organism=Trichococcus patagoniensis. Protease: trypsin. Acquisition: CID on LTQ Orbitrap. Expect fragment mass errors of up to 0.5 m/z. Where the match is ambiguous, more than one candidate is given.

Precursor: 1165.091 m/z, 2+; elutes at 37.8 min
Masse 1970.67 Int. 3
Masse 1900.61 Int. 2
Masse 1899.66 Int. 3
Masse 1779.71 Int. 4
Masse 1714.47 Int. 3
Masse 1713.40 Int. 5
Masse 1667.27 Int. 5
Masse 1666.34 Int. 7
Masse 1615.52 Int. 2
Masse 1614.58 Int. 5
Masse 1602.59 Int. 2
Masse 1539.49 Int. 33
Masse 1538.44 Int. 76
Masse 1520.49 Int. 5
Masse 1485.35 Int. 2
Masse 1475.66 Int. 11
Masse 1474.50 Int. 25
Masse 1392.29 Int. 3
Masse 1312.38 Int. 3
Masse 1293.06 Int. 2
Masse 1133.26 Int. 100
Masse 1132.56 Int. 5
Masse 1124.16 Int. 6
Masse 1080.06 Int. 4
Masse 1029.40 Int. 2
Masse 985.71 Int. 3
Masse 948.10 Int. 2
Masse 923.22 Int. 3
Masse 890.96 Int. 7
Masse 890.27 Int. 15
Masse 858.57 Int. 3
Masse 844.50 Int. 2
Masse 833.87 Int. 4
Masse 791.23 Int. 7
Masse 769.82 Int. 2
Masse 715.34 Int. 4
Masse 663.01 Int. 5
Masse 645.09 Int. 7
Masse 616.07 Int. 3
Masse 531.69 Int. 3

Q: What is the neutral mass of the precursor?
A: Subtract 1.00728 from the m/z and multiply the result by 2: 2328.167 Da.

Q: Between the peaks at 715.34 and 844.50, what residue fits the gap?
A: Gap: 129.16 | Match: glutamate (E) | Residue mass: 129.04

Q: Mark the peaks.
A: 616.07 [y6], 645.09 [b6-H2O], 663.01 [b6], 715.34 [y7], 769.82 [y14^2], 791.23 [b7], 833.87 [y15^2], 844.50 [y8], 890.27 [y16^2], 948.10 [y17^2], 1029.40 [y18^2], 1080.06 [y19^2], 1312.38 [y12], 1485.35 [b13], 1520.49 [y14-H2O], 1538.44 [y14], 1539.49 [y14 isotope], 1614.58 [b14], 1615.52 [b14 isotope], 1779.71 [y16], 1899.66 [b17], 1900.61 [b17 isotope], 1970.67 [b18]

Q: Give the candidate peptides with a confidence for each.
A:
1. VATYDLKPEM[Oxidation]SAYEVGEALVK (prob. 0.99)

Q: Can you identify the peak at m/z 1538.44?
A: m/z 1538.44 is y14: the last 14 residues (PEMSAYEVGEALVK), charge 1+.

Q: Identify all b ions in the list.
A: b6, b7, b13, b14, b17 and b18.